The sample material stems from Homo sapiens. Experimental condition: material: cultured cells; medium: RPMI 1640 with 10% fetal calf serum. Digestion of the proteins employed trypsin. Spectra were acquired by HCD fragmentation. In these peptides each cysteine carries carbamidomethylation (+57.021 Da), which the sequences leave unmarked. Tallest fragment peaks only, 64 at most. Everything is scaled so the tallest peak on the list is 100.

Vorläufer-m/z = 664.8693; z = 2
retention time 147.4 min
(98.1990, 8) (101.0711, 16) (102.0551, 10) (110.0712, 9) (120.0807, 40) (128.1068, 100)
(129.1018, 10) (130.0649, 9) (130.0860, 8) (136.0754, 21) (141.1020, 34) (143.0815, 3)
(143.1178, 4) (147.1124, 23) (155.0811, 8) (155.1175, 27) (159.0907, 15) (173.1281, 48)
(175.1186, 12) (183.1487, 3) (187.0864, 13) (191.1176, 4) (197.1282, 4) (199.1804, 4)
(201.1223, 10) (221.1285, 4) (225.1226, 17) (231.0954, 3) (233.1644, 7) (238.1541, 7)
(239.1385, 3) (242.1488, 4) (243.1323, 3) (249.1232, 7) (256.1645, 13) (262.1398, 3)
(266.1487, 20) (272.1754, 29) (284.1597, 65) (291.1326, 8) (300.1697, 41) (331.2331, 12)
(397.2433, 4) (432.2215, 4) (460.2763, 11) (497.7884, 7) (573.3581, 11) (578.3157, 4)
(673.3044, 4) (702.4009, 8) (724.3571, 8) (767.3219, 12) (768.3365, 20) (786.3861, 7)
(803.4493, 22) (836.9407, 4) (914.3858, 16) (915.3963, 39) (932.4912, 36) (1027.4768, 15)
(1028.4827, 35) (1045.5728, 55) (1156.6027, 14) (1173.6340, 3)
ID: [Acetyl]-LQLETEIEALK
Posterior probability: 99%
Modified residues: acetylation on the N-terminus
Calculated mass: 1327.7235 Da
Share of listed intensity explained: 43%
Protein match: Keratin, type I cytoskeletal 18 (KRT18, P05783)
Location: 197-207
Protein's organism: Homo sapiens
Neutral mass: 1327.724 Da
Stretches of unproven order: A9-L10
Peak assignments:
immonium Q 101.0711
immonium E 102.0551
a1 128.1068
y1-H2O 129.1018
y1-NH3 130.0860
y1 147.1124
a2 256.1645
b2-H2O 266.1487
b2 284.1597
y3 331.2331
b3 397.2433
y4 460.2763
y5 573.3581
y10-H2O++ 578.3157
y6 702.4009
y7 803.4493
y8 932.4912
y9 1045.5728
y10-NH3 1156.6027
y10 1173.6340